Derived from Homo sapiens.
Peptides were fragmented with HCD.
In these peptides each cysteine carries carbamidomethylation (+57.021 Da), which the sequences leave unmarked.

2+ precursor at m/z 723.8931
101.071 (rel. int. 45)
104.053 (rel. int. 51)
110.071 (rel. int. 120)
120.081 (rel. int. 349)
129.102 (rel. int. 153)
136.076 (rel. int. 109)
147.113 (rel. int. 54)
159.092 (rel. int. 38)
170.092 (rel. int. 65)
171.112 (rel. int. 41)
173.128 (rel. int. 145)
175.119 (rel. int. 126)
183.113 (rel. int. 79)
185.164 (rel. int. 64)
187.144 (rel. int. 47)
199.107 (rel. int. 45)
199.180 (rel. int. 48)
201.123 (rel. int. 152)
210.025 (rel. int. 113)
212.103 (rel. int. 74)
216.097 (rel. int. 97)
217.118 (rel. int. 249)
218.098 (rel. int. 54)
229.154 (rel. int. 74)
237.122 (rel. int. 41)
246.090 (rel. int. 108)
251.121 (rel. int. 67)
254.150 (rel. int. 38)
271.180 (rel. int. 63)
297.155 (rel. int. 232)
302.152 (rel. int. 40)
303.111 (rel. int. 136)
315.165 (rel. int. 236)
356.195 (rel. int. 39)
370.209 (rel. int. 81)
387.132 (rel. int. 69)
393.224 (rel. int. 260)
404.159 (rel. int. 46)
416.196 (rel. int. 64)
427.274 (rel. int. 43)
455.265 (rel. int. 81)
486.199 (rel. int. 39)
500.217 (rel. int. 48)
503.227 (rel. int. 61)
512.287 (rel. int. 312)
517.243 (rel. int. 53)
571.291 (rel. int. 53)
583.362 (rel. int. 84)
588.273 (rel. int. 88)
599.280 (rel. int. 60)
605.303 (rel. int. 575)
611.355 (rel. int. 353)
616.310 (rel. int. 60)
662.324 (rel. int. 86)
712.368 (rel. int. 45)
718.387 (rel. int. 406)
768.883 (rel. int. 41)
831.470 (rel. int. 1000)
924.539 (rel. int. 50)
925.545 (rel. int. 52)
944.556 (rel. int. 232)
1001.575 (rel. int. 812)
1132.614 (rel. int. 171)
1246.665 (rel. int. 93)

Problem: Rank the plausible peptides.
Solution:
1. VTNMGIIIPDFAR (prob. 99%)

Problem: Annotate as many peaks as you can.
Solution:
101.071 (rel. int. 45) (?)
104.053 (rel. int. 51) (imm M)
110.071 (rel. int. 120) (?)
120.081 (rel. int. 349) (imm F)
129.102 (rel. int. 153) (?)
136.076 (rel. int. 109) (?)
147.113 (rel. int. 54) (?)
159.092 (rel. int. 38) (?)
170.092 (rel. int. 65) (?)
171.112 (rel. int. 41) (internal-GI)
173.128 (rel. int. 145) (a2+)
175.119 (rel. int. 126) (y1+)
183.113 (rel. int. 79) (b2-H2O+)
185.164 (rel. int. 64) (?)
187.144 (rel. int. 47) (?)
199.107 (rel. int. 45) (?)
199.180 (rel. int. 48) (?)
201.123 (rel. int. 152) (b2+)
210.025 (rel. int. 113) (?)
212.103 (rel. int. 74) (?)
216.097 (rel. int. 97) (internal-TN)
217.118 (rel. int. 249) (?)
218.098 (rel. int. 54) (?)
229.154 (rel. int. 74) (?)
237.122 (rel. int. 41) (?)
246.090 (rel. int. 108) (internal-NM)
251.121 (rel. int. 67) (?)
254.150 (rel. int. 38) (?)
271.180 (rel. int. 63) (?)
297.155 (rel. int. 232) (b3-H2O+)
302.152 (rel. int. 40) (internal-MGI)
303.111 (rel. int. 136) (internal-NMG)
315.165 (rel. int. 236) (b3+)
356.195 (rel. int. 39) (?)
370.209 (rel. int. 81) (?)
387.132 (rel. int. 69) (?)
393.224 (rel. int. 260) (y3+)
404.159 (rel. int. 46) (internal-TNMG)
416.196 (rel. int. 64) (internal-NMGI)
427.274 (rel. int. 43) (?)
455.265 (rel. int. 81) (?)
486.199 (rel. int. 39) (b5-NH3+)
500.217 (rel. int. 48) (?)
503.227 (rel. int. 61) (b5+)
512.287 (rel. int. 312) (?)
517.243 (rel. int. 53) (?)
571.291 (rel. int. 53) (?)
583.362 (rel. int. 84) (?)
588.273 (rel. int. 88) (y5-NH3+)
599.280 (rel. int. 60) (b6-NH3+)
605.303 (rel. int. 575) (y5+)
611.355 (rel. int. 353) (?)
616.310 (rel. int. 60) (b6+)
662.324 (rel. int. 86) (?)
712.368 (rel. int. 45) (b7-NH3+)
718.387 (rel. int. 406) (y6+)
768.883 (rel. int. 41) (?)
831.470 (rel. int. 1000) (y7+)
924.539 (rel. int. 50) (?)
925.545 (rel. int. 52) (?)
944.556 (rel. int. 232) (y8+)
1001.575 (rel. int. 812) (y9+)
1132.614 (rel. int. 171) (y10+)
1246.665 (rel. int. 93) (y11+)

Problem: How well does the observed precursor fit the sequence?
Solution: That is an error of +1.1 ppm, since the calculated m/z is 723.8923.

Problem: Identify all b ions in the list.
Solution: b2, b3, b5 and b6.